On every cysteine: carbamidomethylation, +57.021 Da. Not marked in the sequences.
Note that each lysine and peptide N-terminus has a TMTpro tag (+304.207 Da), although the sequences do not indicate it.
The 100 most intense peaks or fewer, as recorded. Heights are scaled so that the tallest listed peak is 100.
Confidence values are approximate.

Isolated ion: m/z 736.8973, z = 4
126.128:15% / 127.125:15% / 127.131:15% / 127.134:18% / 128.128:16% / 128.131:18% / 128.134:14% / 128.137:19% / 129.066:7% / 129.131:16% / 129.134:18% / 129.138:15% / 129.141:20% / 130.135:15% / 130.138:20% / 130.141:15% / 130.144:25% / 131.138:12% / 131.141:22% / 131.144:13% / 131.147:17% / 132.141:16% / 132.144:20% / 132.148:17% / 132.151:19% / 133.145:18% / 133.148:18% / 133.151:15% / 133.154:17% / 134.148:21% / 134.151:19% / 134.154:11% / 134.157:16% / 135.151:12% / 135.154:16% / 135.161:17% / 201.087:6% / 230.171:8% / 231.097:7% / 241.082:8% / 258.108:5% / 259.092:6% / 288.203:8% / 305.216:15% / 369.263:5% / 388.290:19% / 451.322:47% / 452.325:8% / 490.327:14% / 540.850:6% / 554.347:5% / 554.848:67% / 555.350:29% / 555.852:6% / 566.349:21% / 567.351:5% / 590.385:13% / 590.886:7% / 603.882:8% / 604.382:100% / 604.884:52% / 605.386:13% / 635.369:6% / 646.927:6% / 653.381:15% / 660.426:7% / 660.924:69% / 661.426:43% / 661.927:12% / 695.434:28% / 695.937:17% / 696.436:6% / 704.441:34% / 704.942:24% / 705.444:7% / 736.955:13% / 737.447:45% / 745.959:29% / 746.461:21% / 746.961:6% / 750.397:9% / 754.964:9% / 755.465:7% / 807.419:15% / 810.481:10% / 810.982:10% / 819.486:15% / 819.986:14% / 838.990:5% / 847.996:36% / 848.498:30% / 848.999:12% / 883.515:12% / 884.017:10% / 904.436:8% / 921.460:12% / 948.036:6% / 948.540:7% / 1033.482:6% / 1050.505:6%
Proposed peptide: KLEEVLSTEGAEENGN[Ammonia-loss]SDK [weak] or KLEEVLSTEGAEEN[Ammonia-loss]GNSDK [very weak]
The fragments leave the site open.
Observed mass: 2943.560 Da
Annotated peaks for the first candidate:
| m/z | ion |
|---|---|
| 604.382 | b5 2+ |
| 660.924 | b6 2+ |
| 554.848 | b4 2+ |
| 604.884 | b5 2+ 13C |
| 451.322 | y1 |
| 661.426 | b6 2+ 13C |
| 847.996 | b10 2+ |
| 704.441 | b7 2+ |
| 848.498 | b10 2+ 13C |
| 555.350 | b4 2+ 13C |
| 745.959 | b8-H2O 2+ |
| 695.434 | b7-H2O 2+ |
| 130.144 | reporter |
| 704.942 | b7 2+ 13C |
| 131.141 | reporter |
| 566.349 | y2 |
| 746.461 | b8-H2O 2+ 13C |
| 134.148 | reporter |
| 129.141 | reporter |
| 132.144 | reporter |
| 130.138 | reporter |
| 134.151 | reporter |
| 128.137 | reporter |
| 132.151 | reporter |
| 133.148 | reporter |
| 133.145 | reporter |
| 129.134 | reporter |
| 127.134 | reporter |
| 128.131 | reporter |
| 695.937 | b7-H2O 2+ 13C |
| 132.148 | reporter |
| 131.147 | reporter |
| 135.161 | reporter |
| 133.154 | reporter |
| 128.128 | reporter |
| 134.157 | reporter |
| 135.154 | reporter |
| 129.131 | reporter |
| 132.141 | reporter |
| 130.135 | reporter |
| 130.141 | reporter |
| 807.419 | y5 |
| 819.486 | b9 2+ |
| 127.125 | reporter |
| 126.128 | reporter |
| 653.381 | y3 |
| 133.151 | reporter |
| 129.138 | reporter |
| 127.131 | reporter |
| 305.216 | cleaved tag |
| 128.134 | reporter |
| 819.986 | b9 2+ 13C |
| 490.327 | b3 2+ |
| 605.386 | b5 2+ 13C2 |
| 131.144 | reporter |
| 135.151 | reporter |
| 921.460 | y6 |
| 883.515 | b11 2+ |
| 848.999 | b10 2+ 13C2 |
| 131.138 | reporter |
| 661.927 | b6 2+ 13C2 |
| 134.154 | reporter |
| 810.481 | b9-H2O 2+ |
| 810.982 | b9-H2O 2+ 13C |
| 884.017 | b11 2+ 13C |
| 750.397 | y4 |
| 754.964 | b8 2+ |
| 904.436 | y6-NH3 |
| 241.082 | internal EE-H2O |
| 452.325 | y1 13C |
| 948.540 | b12 2+ 13C |
| 705.444 | b7 2+ 13C2 |
| 129.066 | internal GA |
| 755.465 | b8 2+ 13C |
| 231.097 | internal TE |
| 635.369 | y3-H2O |
| 746.961 | b8-H2O 2+ 13C2 |
| 201.087 | internal AE |
| 1050.505 | y7 |
| 555.852 | b4 2+ 13C2 |
| 696.436 | b7-H2O 2+ 13C2 |
| 948.036 | b12 2+ |
| 1033.482 | y7-NH3 |
| 259.092 | internal EE |
| 838.990 | b10-H2O 2+ |
| 567.351 | y2 13C |
| 369.263 | b1 2+ |
| 258.108 | internal EGA |

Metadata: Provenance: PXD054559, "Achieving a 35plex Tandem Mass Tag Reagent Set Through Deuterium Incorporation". Biological source: Homo sapiens. Conditions of this sample: material: cells. Peptides were produced with trypsin as the protease. Fragmentation technique: HCD.